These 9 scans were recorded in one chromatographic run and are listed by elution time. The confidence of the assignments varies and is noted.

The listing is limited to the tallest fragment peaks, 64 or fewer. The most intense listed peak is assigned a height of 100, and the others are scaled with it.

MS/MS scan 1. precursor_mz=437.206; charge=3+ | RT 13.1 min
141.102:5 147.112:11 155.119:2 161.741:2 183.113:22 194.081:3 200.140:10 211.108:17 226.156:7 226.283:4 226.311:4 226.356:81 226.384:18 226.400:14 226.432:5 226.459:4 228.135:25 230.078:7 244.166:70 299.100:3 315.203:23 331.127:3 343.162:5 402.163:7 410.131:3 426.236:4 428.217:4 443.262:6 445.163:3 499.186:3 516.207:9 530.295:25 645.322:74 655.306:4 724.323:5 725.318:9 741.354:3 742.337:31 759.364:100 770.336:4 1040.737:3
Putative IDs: no reliable match
Some peaks fit a peptide that may have been co-isolated: LNDSQAPK (2+), giving y1 147.112, b2 228.135, y2 244.166, y3 315.203, b3 343.162, y4 443.262, y5 530.295, y6 645.322, y7 759.364

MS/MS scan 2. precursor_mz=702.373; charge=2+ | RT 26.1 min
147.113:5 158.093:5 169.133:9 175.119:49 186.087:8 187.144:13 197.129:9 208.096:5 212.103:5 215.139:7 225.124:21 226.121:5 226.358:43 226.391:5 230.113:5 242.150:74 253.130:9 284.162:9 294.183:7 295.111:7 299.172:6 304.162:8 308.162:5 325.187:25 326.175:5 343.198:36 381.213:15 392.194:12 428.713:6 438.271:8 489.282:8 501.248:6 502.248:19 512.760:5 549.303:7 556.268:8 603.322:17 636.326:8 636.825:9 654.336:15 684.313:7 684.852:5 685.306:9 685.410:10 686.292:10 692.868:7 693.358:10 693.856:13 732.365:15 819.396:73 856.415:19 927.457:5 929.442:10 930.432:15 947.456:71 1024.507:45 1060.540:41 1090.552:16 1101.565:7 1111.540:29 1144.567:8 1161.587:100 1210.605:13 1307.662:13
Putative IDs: no peptide assigned

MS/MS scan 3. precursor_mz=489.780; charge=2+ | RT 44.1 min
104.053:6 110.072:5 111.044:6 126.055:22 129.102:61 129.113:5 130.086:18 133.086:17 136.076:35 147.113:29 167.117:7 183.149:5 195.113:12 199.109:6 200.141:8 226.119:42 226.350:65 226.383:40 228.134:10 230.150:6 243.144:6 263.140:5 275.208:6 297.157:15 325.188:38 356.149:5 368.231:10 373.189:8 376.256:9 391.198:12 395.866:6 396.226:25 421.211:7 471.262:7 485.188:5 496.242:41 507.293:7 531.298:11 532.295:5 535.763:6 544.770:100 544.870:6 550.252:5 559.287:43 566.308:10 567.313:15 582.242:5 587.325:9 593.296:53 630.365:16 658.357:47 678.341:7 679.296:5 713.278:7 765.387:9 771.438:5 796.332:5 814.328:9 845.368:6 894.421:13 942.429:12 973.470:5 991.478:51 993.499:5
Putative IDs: unassigned
Some peaks fit a peptide that may have been co-isolated: APQVYVLPPPEEEMTKK (4+), giving y1 147.113, y2 275.208, b3 297.157, y3 376.256, b4 396.226, y4 507.293, b5 559.287, b6 658.357, y6 765.387, b7 771.438, y7 894.421, y8 991.478

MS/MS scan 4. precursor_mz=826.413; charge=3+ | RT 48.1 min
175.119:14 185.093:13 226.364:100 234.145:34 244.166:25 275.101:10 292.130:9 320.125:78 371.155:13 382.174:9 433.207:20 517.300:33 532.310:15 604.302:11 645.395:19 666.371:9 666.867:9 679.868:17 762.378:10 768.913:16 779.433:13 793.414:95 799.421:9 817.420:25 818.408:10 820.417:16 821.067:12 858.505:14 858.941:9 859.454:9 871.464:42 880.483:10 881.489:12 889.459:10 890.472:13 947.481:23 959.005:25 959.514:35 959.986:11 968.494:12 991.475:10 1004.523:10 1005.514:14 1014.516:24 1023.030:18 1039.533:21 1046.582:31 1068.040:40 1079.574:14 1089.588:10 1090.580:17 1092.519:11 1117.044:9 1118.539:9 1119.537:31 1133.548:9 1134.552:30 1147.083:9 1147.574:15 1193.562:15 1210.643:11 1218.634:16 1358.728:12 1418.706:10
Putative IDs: {"SPGTGPSPFSSSLGHLNHLGGSLDR": "highly likely"}
Modified residues: none; Residues the ladder does not order: S1-P2, P6-S7, P8-G14, H15-L16, N17-L19, G20-D24
Marked peaks:
175.119 14 y1
185.093 13 b2
226.364 100 ?
234.145 34 ?
244.166 25 ?
275.101 10 ?
292.130 9 ?
320.125 78 ?
371.155 13 ?
382.174 9 b5-H2O
433.207 20 ?
517.300 33 ?
532.310 15 ?
604.302 11 y6
645.395 19 ?
666.371 9 ?
666.867 9 ?
679.868 17 ?
762.378 10 ?
768.913 16 ?
779.433 13 ?
793.414 95 ?
799.421 9 ?
817.420 25 ?
818.408 10 ?
820.417 16 p-H2O+++
821.067 12 ?
858.505 14 ?
858.941 9 ?
859.454 9 ?
871.464 42 ?
880.483 10 ?
881.489 12 ?
889.459 10 ?
890.472 13 ?
947.481 23 y18++
959.005 25 ?
959.514 35 ?
959.986 11 ?
968.494 12 y9
991.475 10 ?
1004.523 10 ?
1005.514 14 ?
1014.516 24 ?
1023.030 18 ?
1039.533 21 y20++
1046.582 31 ?
1068.040 40 y21++
1079.574 14 ?
1089.588 10 ?
1090.580 17 ?
1092.519 11 ?
1117.044 9 ?
1118.539 9 y22++
1119.537 31 ?
1133.548 9 ?
1134.552 30 ?
1147.083 9 y23++
1147.574 15 ?
1193.562 15 ?
1210.643 11 ?
1218.634 16 y11
1358.728 12 ?
1418.706 10 ?

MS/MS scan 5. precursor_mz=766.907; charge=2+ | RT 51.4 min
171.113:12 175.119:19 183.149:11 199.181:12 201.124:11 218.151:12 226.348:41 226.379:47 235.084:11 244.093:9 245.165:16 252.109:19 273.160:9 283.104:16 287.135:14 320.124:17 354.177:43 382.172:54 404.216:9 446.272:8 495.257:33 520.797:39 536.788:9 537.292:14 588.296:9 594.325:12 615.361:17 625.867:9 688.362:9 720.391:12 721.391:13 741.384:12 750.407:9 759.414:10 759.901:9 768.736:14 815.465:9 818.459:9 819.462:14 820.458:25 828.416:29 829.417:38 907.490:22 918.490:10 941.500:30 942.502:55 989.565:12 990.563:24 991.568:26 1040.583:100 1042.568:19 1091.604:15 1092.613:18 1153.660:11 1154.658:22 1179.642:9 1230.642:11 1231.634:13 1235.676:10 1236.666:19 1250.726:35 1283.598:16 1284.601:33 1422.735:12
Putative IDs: unidentified

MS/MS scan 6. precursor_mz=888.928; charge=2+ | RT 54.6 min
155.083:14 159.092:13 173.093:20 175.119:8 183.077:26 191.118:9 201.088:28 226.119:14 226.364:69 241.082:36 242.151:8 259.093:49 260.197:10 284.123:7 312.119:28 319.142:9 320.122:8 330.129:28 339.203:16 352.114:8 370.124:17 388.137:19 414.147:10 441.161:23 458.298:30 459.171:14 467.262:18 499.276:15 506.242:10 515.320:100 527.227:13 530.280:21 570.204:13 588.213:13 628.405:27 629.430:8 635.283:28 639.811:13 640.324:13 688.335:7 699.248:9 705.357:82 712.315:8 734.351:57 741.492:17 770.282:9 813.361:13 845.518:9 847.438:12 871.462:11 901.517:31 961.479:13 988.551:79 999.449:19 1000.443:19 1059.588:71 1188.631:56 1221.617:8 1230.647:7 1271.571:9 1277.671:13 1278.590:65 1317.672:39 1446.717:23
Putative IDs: no confident match
Some peaks fit a peptide that may have been co-isolated: EAEEEEASC[Carbamidomethyl]LLGPTLK (2+), giving b2 201.088, y2 260.197, b3 330.129, y4 458.298, b4 459.171, y5 515.320, b5 588.213, y6 628.405, y7 741.492, y8 901.517, y9 988.551, y10 1059.588, y11 1188.631, y12 1317.672, y13 1446.717

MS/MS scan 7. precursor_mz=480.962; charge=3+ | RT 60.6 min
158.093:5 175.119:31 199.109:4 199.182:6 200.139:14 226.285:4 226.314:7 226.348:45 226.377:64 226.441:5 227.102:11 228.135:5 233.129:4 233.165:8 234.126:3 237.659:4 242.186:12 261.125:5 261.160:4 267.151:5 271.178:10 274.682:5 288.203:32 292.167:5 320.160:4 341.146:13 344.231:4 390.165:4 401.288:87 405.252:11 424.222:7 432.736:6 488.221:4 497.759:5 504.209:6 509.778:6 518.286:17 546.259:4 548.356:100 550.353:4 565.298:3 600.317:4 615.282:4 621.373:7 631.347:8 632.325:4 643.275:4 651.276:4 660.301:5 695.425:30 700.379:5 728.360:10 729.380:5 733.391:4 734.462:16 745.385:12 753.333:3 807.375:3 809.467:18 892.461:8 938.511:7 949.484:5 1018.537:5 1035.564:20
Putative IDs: no confident match
Some peaks fit a peptide that may have been co-isolated: IKYPENFFLLR (3+), giving y1 175.119, b2 242.186, y2 288.203, y3 401.288, b3 405.252, y4 548.356, b5 631.347, y5 695.425, b6 745.385, y6 809.467, b7 892.461, y7 938.511, y8 1035.564

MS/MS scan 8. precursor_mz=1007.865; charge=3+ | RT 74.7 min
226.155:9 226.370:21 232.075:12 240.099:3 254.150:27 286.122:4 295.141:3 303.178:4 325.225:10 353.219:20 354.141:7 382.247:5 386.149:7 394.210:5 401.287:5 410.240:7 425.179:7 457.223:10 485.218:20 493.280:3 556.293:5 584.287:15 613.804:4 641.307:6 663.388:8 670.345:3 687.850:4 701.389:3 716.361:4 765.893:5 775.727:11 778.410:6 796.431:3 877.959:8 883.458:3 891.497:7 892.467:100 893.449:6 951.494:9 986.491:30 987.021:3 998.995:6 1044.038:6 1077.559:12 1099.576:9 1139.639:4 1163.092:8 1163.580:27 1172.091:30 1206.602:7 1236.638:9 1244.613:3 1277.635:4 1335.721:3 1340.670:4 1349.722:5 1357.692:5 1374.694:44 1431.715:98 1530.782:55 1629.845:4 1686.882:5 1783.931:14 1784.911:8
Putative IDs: no peptide assigned
Some peaks fit a peptide that may have been co-isolated: C[Carbamidomethyl]APGVVGPAEADIDFDIIR (2+), giving b2 232.075, b4 386.149, y3 401.287, b5 485.218, b6 584.287, b7 641.307, y6 778.410, y7 891.497, y9 1077.559, y10 1206.602, y11 1277.635, y12 1374.694, y13 1431.715, y14 1530.782, y15 1629.845, y17 1783.931

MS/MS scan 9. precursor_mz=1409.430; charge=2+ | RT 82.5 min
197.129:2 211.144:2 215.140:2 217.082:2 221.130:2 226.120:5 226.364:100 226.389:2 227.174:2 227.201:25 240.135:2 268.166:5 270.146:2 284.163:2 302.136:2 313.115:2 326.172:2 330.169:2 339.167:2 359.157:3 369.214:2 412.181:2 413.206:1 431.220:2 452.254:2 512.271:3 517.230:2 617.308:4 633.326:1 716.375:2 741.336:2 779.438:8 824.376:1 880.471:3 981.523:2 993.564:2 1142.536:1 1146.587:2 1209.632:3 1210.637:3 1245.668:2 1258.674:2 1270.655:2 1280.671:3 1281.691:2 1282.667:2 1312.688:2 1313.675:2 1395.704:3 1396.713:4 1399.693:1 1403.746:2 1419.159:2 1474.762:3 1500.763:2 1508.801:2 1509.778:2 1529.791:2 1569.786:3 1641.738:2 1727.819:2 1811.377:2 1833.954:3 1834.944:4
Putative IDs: unassigned

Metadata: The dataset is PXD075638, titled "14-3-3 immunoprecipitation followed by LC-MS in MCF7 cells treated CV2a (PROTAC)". The sample originates from Homo sapiens. Pan-14-3-3 antibody immunoprecipitation from 1 mg lysate on protein A/G magnetic beads, on-bead trypsin digestion, C18 desalting; nanoLC C18 50 cm, 68 min gradient, Orbitrap Exploris 480, DDA HCD positive mode. Sample conditions: strain: MCF7; material: cells; extract: pan-14-3-3 immunoprecipitation. Proteolysis was carried out with trypsin. Precursors were fragmented using HCD; instrument: Orbitrap Exploris 480.